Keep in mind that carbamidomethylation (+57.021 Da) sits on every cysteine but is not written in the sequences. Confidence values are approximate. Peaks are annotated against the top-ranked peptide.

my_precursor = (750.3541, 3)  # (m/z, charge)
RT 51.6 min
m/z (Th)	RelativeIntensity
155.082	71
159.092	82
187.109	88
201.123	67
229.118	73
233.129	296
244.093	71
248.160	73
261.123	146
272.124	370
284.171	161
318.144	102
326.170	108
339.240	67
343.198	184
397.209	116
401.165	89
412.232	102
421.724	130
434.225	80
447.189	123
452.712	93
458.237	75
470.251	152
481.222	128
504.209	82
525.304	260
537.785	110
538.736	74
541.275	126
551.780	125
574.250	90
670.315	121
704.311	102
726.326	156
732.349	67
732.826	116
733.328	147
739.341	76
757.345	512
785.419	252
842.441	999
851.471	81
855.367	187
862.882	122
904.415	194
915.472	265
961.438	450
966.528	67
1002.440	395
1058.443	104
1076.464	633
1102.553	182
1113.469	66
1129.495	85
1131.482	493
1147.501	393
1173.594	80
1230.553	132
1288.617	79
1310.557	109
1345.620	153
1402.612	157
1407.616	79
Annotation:
284.171 → y2+ +HK
412.232 → y3+ +Q
541.275 → y4+ +E
670.315 → y5+ +E
757.345 → y6+ +S
904.415 → y7+ +F
452.712 → y7++
961.438 → y8+ +G
481.222 → y8++
1076.464 → y9+ +D
538.736 → y9++
1147.501 → y10+ +A
574.250 → y10++
1310.557 → y11+ +Y
1407.616 → y12+ +P
704.311 → y12++
732.826 → y13++ +G
862.882 → y15++ +PY
339.240 → b3+ +KPI
525.304 → b5+ +DA
785.419 → b7+ +PY
842.441 → b8+ +G
421.724 → b8++
470.251 → b9++ +P
1102.553 → b10+ +Y
551.780 → b10++
1173.594 → b11+ +A
1288.617 → b12+ +D
739.341 → y6-H2O+
1058.443 → y9-H2O+
1129.495 → y10-H2O+
155.082 → internal GP
201.123 → internal ID-CO
229.118 → internal ID
233.129 → internal PY-CO
244.093 → internal ADG
261.123 → internal PY
318.144 → internal PYG
326.170 → internal PID
397.209 → internal PIDA
447.189 → internal DAPY
504.209 → internal PYADG
733.328 → y13++ isotope
Top hit: KPIDAPYGPYADGFSEEQHK (prob. 99%)
Formula: C102H145N25O33; Precursor error: -1.4 ppm; Matched intensity: 69%; Backbone bonds with an ion: 14 of 19; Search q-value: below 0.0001; Source protein: Cystathionine gamma-synthase (EHO51_05795, A0A3G8M2T0); Location: 286-305; Precursor neutral mass: 2248.040 Da; Order not fixed by the main ion series: K1-I3, D4-A5, P6-Y7, H19-K20

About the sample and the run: Sample organism: Methylocystis hydrogenophila. Protein digestion was performed with trypsin. The measurements were made on Q Exactive.